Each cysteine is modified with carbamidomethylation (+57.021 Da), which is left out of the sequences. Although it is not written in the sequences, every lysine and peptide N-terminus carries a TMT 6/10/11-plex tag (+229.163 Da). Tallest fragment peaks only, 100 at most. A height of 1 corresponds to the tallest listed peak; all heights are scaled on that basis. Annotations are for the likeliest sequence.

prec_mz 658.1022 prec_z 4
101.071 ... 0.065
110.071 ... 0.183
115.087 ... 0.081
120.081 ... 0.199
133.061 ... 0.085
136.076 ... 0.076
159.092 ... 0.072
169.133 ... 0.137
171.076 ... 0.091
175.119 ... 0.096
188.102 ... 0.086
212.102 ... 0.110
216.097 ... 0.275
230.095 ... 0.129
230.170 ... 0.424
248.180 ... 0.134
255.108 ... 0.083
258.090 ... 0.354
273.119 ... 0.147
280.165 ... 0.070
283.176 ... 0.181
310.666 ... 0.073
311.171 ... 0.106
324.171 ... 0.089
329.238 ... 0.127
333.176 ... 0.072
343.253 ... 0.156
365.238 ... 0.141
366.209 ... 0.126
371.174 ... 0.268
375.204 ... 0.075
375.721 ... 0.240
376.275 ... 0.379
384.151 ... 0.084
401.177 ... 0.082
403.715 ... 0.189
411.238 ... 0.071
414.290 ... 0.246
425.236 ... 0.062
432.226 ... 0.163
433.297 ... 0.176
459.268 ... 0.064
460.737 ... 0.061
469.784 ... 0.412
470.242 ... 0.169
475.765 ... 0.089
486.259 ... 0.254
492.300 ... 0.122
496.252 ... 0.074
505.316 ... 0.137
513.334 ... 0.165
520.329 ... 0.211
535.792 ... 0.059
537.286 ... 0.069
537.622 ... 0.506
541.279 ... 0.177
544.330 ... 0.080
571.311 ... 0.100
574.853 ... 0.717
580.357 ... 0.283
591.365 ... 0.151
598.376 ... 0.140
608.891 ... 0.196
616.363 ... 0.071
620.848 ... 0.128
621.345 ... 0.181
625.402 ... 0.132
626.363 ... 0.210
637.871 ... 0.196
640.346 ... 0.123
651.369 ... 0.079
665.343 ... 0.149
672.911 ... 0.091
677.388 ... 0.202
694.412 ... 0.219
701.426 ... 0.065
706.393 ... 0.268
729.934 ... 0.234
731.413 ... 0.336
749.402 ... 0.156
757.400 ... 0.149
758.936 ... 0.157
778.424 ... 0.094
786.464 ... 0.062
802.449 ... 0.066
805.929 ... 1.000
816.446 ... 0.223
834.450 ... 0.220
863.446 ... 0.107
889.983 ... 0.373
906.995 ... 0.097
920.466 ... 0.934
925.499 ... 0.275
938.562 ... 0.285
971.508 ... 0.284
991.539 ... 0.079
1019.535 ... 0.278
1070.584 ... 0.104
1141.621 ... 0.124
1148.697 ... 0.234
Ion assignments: 376.275 (y1), 433.297 (y2), 520.329 (y3), 591.365 (y4), 706.393 (y5), 834.450 (y6), 971.508 (y7), 486.259 (y7^2+), 1070.584 (y8), 535.792 (y8^2+), 1141.621 (y9), 571.311 (y9^2+), 620.848 (y10^2+), 677.388 (y11^2+), 757.400 (y12^2+), 805.929 (y13^2+), 537.622 (y13^3+), 329.238 (b1), 492.300 (b2), 621.345 (b3), 749.402 (b4), 863.446 (b6), 920.466 (b7), 1019.535 (b8), 816.446 (y6-H2O), 991.539 (a8), 216.097 (internal-ASG), 311.171 (internal-GGVP), 371.174 (internal-PCL), 470.242 (internal-VPCL), 541.279 (internal-PCLVA), 640.346 (internal-PCLVAV), 101.071 (imm(Q)), 110.071 (imm(H)), 136.076 (imm(Y)), 230.170 (cleaved tag)
Potential peptides:
1) VYEQGGGVPCLVAVHQDASGK	0.99
Mods: only the fixed ones; Monoisotopic mass: 2628.3736 Da; Precursor mass error: +2.3 ppm; Explained intensity: 46%; Source protein: Ketol-acid reductoisomerase (NADP(+)) (ilvC, A0A6P1ZGI2); Location: 138-158; Protein's organism: Oceanidesulfovibrio marinus; Measured neutral mass: 2628.380 Da

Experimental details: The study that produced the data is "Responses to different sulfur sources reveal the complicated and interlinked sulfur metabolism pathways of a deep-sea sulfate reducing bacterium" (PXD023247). Sample source (organism): Oceanidesulfovibrio marinus. The sample: run type: fraction series; strain: CS1; material: cells. Proteolytic enzyme: trypsin. MS/MS on Q Exactive Plus, fragmentation by HCD.